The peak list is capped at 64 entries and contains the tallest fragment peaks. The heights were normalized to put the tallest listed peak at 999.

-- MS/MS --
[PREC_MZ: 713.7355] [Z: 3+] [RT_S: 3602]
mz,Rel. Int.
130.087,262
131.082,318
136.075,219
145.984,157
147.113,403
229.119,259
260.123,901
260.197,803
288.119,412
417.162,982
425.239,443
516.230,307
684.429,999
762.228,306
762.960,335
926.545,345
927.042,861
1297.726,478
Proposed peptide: [+57.0215]-TEEVVVKEDLQKPVLDLK (less likely, 35%) or something unlisted (more likely than not, 65%)
Fragment ions:
147.113  y1+ +K
260.197  y2+ +L
684.429  y6+
1297.726  y11+
762.960  y13++ +VK
926.545  y16++ +EVV
288.119  b2+ +[+57.0215]-TE
417.162  b3+ +E
516.230  b4+ +V
130.087  y1-NH3+
131.082  a1+
260.123  a2+
229.119  internal EV
425.239  internal PVLD

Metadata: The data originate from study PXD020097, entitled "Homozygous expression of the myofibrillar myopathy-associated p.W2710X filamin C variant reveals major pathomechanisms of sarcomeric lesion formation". Organism: Mus musculus. The sample: material: soleus muscle fiber sarcoplasm, laser-microdissected; extract: tryptic digest. The digestion used trypsin. The instrument was Q Exactive.